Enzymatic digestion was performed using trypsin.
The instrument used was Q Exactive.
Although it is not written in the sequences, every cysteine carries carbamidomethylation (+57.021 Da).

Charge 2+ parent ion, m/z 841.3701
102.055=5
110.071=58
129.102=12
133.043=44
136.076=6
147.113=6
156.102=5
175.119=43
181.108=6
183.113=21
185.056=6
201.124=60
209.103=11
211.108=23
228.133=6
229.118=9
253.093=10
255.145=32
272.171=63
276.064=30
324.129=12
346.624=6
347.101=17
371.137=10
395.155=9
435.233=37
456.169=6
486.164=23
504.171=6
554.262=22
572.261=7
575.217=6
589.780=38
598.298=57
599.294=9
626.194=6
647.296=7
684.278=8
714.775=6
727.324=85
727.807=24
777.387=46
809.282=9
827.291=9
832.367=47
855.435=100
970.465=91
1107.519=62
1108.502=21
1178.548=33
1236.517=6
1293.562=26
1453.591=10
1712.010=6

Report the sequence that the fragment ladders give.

From precursor m/z 841.3701 and charge 2+, the neutral mass comes to 1680.726 Da.

y ladder, read from the C-terminal end, beginning with water plus a proton (19.018):
y1 175.119: +156.101 = R
y2 272.171: +97.052 = P
y3 435.233: +163.062 = Y
y4 598.298: +163.065 = Y
y6 855.435: +257.137 = a gap (could be E + K, or R + T, in either order)
y7 970.465: +115.030 = D
y8 1107.519: +137.054 = H
y9 1178.548: +71.029 = A
y10 1293.562: +115.014 = D
y11 1453.591: +160.029 = C(+57.02)
Subtract the last y ion from the whole peptide (MH+): 228.14 = residues not identified by this step

b series, N-terminal residue first, counted from a proton (1.007):
b2 229.118: +228.111 = a gap (could be D + L/I, or E + V, or M + P, in either order)
b4 504.171: +275.053 = a gap (could be C(+57.02) + D, in either order)
b5 575.217: +71.046 = A
b7 827.291: +252.074 = a gap (could be D + H, in either order)

These singly charged ions give only part of the sequence: <228.111>CDAHD<257.137>YYPR.

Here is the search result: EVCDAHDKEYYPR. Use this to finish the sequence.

EV accounts for the 228.111 gap (calc. 228.111).
KE accounts for the 257.137 gap (calc. 257.138).
Its calculated mass is 1680.720 Da, and the precursor gives 1680.726.

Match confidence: near certain, 99%
Fragment matches: 102.055 -> a1, 110.071 -> imm H, 133.043 -> imm C(cam), 136.076 -> imm Y, 175.119 -> y1, 181.108 -> int AH-CO, 201.124 -> a2, 209.103 -> int AH, 211.108 -> b2-H2O, 229.118 -> b2, 253.093 -> int HD, 255.145 -> y2-NH3, 272.171 -> y2, 276.064 -> int CD, 324.129 -> int DAH, 347.101 -> int CDA, 371.137 -> b3-H2O, 435.233 -> y3, 486.164 -> b4-H2O, 504.171 -> b4, 554.262 -> y8^2+, 575.217 -> b5, 589.780 -> y9^2+, 598.298 -> y4, 647.296 -> y10^2+, 809.282 -> b7-H2O, 827.291 -> b7, 832.367 -> precursor-H2O^2+, 855.435 -> y6, 970.465 -> y7, 1107.519 -> y8, 1178.548 -> y9, 1293.562 -> y10, 1453.591 -> y11